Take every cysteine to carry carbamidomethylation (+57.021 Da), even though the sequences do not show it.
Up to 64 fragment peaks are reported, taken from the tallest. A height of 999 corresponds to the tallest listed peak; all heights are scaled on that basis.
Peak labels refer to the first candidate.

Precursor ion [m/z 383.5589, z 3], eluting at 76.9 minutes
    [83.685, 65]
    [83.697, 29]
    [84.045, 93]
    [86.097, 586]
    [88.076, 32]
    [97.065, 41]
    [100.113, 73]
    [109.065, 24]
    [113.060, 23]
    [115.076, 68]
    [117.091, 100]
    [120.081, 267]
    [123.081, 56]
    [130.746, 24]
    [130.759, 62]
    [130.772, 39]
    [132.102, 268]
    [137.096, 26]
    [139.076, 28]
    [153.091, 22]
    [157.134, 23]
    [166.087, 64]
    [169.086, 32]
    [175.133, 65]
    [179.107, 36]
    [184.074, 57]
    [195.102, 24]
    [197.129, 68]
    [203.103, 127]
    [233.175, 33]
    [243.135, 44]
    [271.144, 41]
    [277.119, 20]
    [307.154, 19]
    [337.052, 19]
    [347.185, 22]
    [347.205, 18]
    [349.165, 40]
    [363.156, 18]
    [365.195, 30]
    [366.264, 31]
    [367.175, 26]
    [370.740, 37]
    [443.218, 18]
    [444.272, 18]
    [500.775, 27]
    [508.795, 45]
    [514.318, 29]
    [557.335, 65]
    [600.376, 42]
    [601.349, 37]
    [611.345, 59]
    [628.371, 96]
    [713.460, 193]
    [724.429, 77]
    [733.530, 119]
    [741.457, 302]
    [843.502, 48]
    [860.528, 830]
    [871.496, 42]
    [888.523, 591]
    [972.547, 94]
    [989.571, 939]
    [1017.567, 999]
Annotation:
132.10 y(1)
557.34 b(4)
628.37 b(5)
741.46 b(6)
888.52 b(7)
1017.57 b(8)
243.14 y(2)-H2O
611.35 b(5)-NH3
724.43 b(6)-NH3
871.50 b(7)-NH3
500.78 b(8)-NH3++
600.38 a(5)
713.46 a(6)
860.53 a(7)
989.57 a(8)
277.12 internal FE
84.05 immonium E-H2O
86.10 immonium L/I
120.08 immonium F
Top hit: RLMRAIFEI
Certainty: very strong, 99%
Monoisotopic mass: 1147.6536 Da
Mass error: +1.1 ppm
Bond coverage: 5 of 8
From protein: U5 small nuclear ribonucleoprotein 200 kDa helicase (SNRNP200, O75643)
Residues: 1090-1098
Species: Homo sapiens
Observed mass: 1147.655 Da
Residues whose order the peaks leave open: R1-R4

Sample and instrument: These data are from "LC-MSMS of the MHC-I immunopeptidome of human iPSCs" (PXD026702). Organism of origin: Homo sapiens. Sample preparation did not include digestion with a protease. MS/MS acquired on Q Exactive HF.